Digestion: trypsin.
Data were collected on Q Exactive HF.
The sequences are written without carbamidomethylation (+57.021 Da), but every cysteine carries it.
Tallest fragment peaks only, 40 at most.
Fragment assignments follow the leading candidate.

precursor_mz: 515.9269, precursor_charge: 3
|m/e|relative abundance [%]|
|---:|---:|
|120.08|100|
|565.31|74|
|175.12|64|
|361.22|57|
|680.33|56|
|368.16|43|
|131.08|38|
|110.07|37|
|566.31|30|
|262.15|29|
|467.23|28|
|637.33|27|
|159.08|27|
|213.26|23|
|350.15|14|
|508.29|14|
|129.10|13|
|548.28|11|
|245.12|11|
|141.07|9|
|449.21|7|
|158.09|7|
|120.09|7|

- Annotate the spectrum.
  110.07 -> imm. H, 120.08 -> imm. F, 131.08 -> AS-CO internal, 141.07 -> AS-H2O internal, 158.09 -> y1-NH3, 159.08 -> AS internal, 175.12 -> y1, 245.12 -> y2-NH3, 262.15 -> y2, 350.15 -> b3-H2O, 361.22 -> y3, 368.16 -> b3, 449.21 -> b4-H2O, 467.23 -> b4, 508.29 -> y4, 548.28 -> b5-H2O, 565.31 -> y5, 637.33 -> b6, 680.33 -> y6

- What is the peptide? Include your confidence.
  ETHVVAASADGFVSR 99%